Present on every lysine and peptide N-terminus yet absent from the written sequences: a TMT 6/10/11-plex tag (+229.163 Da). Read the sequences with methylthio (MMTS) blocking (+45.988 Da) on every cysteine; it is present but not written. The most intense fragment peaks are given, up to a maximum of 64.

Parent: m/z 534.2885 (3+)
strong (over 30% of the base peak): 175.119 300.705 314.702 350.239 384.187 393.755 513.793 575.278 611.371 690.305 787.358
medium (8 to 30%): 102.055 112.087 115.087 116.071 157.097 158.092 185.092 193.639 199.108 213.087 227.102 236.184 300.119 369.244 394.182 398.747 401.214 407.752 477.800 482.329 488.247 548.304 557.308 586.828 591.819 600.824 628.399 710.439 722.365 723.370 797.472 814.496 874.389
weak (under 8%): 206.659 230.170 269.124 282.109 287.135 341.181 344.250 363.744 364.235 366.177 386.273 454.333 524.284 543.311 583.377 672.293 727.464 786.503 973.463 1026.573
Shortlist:
  RLEVSPDSSPER (very strong)
PTMs: only the fixed ones | Formula: C64[13C]4H114N19[15N]O24 | Explained intensity: 79% | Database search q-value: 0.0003 | From protein: Plakophilin-2 (PKP2, A0A5F9CBV1) | Position in protein: 103-114 | Observed mass: 1599.844 Da
Peak annotations:
175.119,y1
575.278,y5
513.793,b7(2+)
314.702,b3(2+)
611.371,b3-NH3
787.358,y7
384.187,y3-NH3
690.305,y6
401.214,y3
557.308,b8(2+)
482.329,b2-NH3
213.087,int PD
185.092,int SP
227.102,int PE
193.639,b1(2+)
407.752,b5(2+)
874.389,y8
710.439,b4-NH3
394.182,y7(2+)
488.247,y4
102.055,Imm-E
112.087,Imm-R-NH3
600.824,b9(2+)
158.092,y1-NH3
300.119,int SPD
628.399,b3
591.819,b9-H2O(2+)
797.472,b5-NH3
548.304,b8-H2O(2+)
398.747,b5-H2O(2+)
199.108,int PE-CO
157.097,int SP-CO
814.496,b5
973.463,y9
230.170,cleaved tag
364.235,b4(2+)
786.503,a5
287.135,y2-NH3
386.273,b1
1026.573,b7
727.464,b4
282.109,int SPD-H2O
672.293,y6-H2O

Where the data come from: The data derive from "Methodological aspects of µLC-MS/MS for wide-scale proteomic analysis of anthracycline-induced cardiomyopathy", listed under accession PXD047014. The sample comes from Oryctolagus cuniculus. Conditions of this sample: strain: New Zealand White; material: left ventricular myocardium; tmt channels: daunorubicin-treated and saline control, 3 animals each. The digestion used trypsin. Instrument = Q Exactive; fragmentation = HCD.